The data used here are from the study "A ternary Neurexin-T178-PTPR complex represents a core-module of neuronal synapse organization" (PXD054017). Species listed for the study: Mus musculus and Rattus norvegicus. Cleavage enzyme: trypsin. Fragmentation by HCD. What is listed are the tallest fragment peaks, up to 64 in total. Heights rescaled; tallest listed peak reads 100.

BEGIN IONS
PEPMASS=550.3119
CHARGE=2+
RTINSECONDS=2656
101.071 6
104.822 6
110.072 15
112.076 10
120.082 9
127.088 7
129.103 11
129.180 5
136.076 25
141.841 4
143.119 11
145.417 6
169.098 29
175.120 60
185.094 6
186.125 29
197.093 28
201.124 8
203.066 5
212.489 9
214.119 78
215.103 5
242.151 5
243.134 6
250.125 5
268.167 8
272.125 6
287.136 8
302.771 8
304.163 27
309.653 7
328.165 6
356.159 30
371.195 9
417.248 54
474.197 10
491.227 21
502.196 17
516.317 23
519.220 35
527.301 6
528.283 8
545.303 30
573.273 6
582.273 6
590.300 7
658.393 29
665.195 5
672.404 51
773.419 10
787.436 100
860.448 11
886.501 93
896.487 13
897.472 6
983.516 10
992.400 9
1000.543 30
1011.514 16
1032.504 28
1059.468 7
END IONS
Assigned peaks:
175.120  y1
186.125  a2
197.093  b2-NH3
214.119  b2
215.103  int(VD)
243.134  int(LE)
272.125  int(DK(+27.99))
287.136  y2-NH3
304.163  y2
371.195  int(VDK(+27.99))
417.248  y3
516.317  y4
672.404  y5
787.436  y6
886.501  y7
983.516  y8-NH3
1000.543  y8
Possible identities:
#1 VNVDK(+27.99)VLER 90%
PTMs: formylation on K5 | Precursor mass error: +5.4 ppm | Matched intensity: 54% | Precursor neutral mass: 1098.609 Da